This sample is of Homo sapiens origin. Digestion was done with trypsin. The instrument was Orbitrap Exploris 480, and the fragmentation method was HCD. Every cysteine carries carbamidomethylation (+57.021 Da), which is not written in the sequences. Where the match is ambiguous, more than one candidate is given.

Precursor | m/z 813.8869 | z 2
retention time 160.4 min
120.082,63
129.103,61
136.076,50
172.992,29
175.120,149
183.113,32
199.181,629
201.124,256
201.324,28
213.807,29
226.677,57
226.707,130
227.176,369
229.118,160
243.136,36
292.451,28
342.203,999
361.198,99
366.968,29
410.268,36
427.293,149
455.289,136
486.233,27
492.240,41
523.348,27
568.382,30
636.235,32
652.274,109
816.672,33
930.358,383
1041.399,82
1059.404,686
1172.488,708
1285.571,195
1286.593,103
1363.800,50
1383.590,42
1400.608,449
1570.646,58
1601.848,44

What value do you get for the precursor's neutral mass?
1625.759 Da, calculated as (m/z − 1.00728) × 2.

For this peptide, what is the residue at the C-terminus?
Arginine, symbol R.

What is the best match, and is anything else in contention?
LLDILEDYCMWR
Conf.: confident, 99%

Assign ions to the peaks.
342.203: b3
1172.488: y8
1059.404: y7
199.181: a2
1400.608: y10
930.358: y6
227.176: b2
201.124: internal LD-28
1285.571: y9
229.118: internal LD
427.293: a4
175.120: y1
455.289: b4
652.274: y4
361.198: y2
1041.399: y7-18
136.076: imm(Y)
492.240: y3
243.136: internal LE